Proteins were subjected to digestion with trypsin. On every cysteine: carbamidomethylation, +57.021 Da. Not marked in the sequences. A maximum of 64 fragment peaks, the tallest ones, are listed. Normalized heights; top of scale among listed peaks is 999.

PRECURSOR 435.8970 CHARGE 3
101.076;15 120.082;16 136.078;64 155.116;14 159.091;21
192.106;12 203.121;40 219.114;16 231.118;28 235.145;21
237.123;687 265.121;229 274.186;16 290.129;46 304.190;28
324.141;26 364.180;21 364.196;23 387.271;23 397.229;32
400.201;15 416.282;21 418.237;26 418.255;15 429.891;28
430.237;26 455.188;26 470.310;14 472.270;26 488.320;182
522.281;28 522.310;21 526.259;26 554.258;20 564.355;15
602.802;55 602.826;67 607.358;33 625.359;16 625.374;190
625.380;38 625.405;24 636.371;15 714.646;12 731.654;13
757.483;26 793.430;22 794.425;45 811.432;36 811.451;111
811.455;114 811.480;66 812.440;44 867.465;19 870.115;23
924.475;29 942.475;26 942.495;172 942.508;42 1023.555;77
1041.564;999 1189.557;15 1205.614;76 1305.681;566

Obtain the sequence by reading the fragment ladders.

Charge 3+ and m/z 435.8970 put the neutral mass of the precursor at 1304.669 Da.

y ladder, read from the C-terminal end, beginning with water plus a proton (19.018):
y2 274.186: +255.168 = a gap that may be R + V (this step gives no order)
y3 387.271: +113.085 = L/I
y4 488.320: +101.049 = T
y5 625.380: +137.060 = H
y6 811.455: +186.075 = W
y7 942.495: +131.040 = M
y8 1041.564: +99.069 = V
From the end of the y ladder to the whole peptide (MH+): 264.11 = a gap that may be T + Y (this step gives no order)

We read the b series from the N-terminus, starting from a proton (1.007):
b2 265.121: +264.114 = a gap that may be T + Y (this step gives no order)
b3 364.180: +99.059 = V

Together the steps give [264.114 Da]VMWHTL[255.168 Da], with each open stretch written as its mass. I and L are not distinguished.

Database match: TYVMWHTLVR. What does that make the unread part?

The gap of 264.114 is TY, calculated 264.111.
The gap of 255.168 is VR, calculated 255.170.
The peptide's calculated mass is 1304.670 Da.

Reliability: 99%
Interpreted peaks: 136.078 = Y immonium | 159.091 = W immonium | 237.123 = a2 | 265.121 = b2 | 274.186 = y2 | 304.190 = y5-H2O 2+ | 364.180 = b3 | 387.271 = y3 | 397.229 = y6-H2O 2+ | 429.891 = prec-H2O 3+ | 455.188 = internal MWH | 470.310 = y4-H2O | 488.320 = y4 | 602.826 = y9 2+ | 607.358 = y5-H2O | 625.380 = y5 | 794.425 = y6-NH3 | 811.455 = y6 | 924.475 = y7-H2O | 942.495 = y7 | 1023.555 = y8-H2O | 1041.564 = y8 | 1305.681 = prec